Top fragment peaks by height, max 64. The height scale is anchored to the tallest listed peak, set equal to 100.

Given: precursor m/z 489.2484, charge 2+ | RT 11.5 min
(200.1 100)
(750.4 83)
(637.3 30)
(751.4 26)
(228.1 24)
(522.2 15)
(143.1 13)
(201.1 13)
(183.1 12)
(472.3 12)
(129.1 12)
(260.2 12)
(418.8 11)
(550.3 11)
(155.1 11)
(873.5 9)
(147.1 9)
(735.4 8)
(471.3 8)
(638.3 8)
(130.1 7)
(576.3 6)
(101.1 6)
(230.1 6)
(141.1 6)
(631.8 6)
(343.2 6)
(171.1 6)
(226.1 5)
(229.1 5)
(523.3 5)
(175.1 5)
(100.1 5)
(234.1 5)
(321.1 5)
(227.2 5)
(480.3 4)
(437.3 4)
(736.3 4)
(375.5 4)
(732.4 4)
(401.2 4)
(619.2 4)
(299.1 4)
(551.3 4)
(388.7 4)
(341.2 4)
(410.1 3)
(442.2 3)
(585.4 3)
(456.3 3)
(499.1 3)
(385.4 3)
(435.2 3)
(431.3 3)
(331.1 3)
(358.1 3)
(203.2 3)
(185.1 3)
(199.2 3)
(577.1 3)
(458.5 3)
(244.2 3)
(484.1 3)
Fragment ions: 147.1 y1; 234.1 y2; 321.1 y3; 435.2 y4; 522.2 y5; 637.3 y6; 750.4 y7; 228.1 b2; 341.2 b3; 456.3 b4; 129.1 y1-H2O; 619.2 y6-H2O; 732.4 y7-H2O; 200.1 a2; 523.3 y5 isotope; 638.3 y6 isotope; 751.4 y7 isotope
Possible peptides: {"NIIDSNSSK": 0.99}
PTMs: none | Error: -0.3 ppm | Matched intensity: 56% | From protein: Methyl-accepting chemotaxis sensory transducer (Ccel_3234, B8I0W8) | Organism: Ruminiclostridium cellulolyticum

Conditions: The sample: organism: Ruminiclostridium cellulolyticum + Desulfovibrio vulgaris + Methanospirillum hungatei + Methanosaeta concilii; strain: H10 + Hildenborough + JF-1 + GP6; material: cells (quad-culture cell pellet); medium: modified VM medium with 10 g/L cellulose. Digestion enzyme: trypsin. Setup: LTQ Orbitrap Elite, HCD. The fragment scans are low resolution (about ±0.5 m/z).